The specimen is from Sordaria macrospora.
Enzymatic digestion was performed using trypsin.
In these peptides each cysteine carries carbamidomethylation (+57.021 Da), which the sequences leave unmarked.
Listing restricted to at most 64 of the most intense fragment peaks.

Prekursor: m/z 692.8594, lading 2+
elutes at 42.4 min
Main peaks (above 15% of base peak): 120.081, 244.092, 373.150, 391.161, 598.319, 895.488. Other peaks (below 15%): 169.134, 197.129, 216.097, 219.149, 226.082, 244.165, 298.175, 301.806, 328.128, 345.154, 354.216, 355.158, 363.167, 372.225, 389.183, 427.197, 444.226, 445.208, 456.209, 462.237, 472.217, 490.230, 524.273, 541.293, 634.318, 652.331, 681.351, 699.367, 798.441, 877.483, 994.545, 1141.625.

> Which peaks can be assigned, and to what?
120.081 immonium F; 169.134 internal-VP-CO; 197.129 internal-VP; 216.097 a2; 226.082 b2-H2O; 244.092 b2; 244.165 y2; 298.175 internal-PVT; 354.216 y3-H2O; 355.158 internal-PEQ; 363.167 a3; 372.225 y3; 373.150 b3-H2O; 391.161 b3; 456.209 internal-TPEQ; 462.237 a4; 472.217 b4-H2O; 490.230 b4; 524.273 internal-PVTPE; 598.319 y5; 652.331 internal-PVTPEQ; 681.351 y6-H2O; 699.367 y6; 798.441 y7; 877.483 y8-H2O; 895.488 y8; 1141.625 y10

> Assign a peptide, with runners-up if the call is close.
ENFVPVTPEQPK
Estimated confidence: 0.99

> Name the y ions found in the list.
y2, y3, y5, y6, y7, y8 and y10.

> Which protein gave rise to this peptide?
Polyketide synthase (SMACR_03130, A0A8S9A1B2), residues 907 to 918 (shared; other genes: 1).

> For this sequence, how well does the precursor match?
With a calculated m/z of 692.8590, the error comes to +0.6 ppm.

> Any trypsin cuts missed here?
No missed cleavages.